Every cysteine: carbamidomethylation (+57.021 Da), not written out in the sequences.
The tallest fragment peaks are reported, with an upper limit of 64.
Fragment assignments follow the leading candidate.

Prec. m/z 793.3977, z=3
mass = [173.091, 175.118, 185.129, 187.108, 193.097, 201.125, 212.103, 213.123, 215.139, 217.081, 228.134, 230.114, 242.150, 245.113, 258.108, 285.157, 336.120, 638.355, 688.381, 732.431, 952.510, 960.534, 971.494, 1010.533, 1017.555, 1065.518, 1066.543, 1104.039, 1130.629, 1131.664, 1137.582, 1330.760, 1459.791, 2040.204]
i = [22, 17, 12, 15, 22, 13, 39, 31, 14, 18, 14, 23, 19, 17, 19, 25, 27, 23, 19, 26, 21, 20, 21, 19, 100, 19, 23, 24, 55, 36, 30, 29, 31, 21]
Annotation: 173.091 -> b2, 212.103 -> b3-H2O, 215.139 -> IT internal, 217.081 -> DT internal, 228.134 -> VQ internal, 230.114 -> b3, 258.108 -> QE internal, 732.431 -> y6, 960.534 -> y8, 1017.555 -> y9, 1066.543 -> y19-NH3++, 1130.629 -> y10, 1330.760 -> y12, 1459.791 -> y13
Assignment: ATGMDTDVQESLLGDITENLKK (0.90)
Mods: none
Theoretical neutral mass: 2377.1683 Da
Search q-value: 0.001
Taxon: Anaerostipes caccae
Neutral mass: 2377.171 Da

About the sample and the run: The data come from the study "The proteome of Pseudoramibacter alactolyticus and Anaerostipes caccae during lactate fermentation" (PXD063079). Organisms in this study: Anaerostipes caccae and Pseudoramibacter alactolyticus. Experimental condition: material: cells; time: mid-exponential phase. The proteins were cleaved with trypsin. Acquisition: HCD on Q Exactive.